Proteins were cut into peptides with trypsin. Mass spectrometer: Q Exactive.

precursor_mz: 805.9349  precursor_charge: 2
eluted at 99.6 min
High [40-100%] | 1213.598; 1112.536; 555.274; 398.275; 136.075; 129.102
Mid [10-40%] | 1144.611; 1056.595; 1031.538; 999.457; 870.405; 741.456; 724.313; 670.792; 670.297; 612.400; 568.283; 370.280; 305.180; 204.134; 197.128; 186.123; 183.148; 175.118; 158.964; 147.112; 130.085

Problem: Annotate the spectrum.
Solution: y(1) 147.112 | y(2) 204.134 | y(3) 305.180 | y(5) 555.274 | y(6) 670.297 | y(8) 870.405 | y(9) 999.457 | y(10) 1112.536 | y(11) 1213.598 | b(2) 186.123 | b(4) 398.275 | b(6) 612.400 | b(7) 741.456 | b(10) 1056.595 | y(1)-H2O 129.102 | y(1)-NH3 130.085 | a(4) 370.280 | Imm-Y 136.075

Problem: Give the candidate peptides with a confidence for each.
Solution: KGLVTLETVDSYTGK
Conf.: 99%
Also possible: nothing close

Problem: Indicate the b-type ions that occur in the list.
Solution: b2, b4, b6, b7 and b10.

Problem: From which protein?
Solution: Probable metalloprotease ARX1 (ARX1, Q03862), residues 332 to 346.

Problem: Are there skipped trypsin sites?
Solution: 1, on the C-terminal side of K1.

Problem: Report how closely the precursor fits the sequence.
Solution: Expected m/z 805.9354; deviation -0.7 ppm.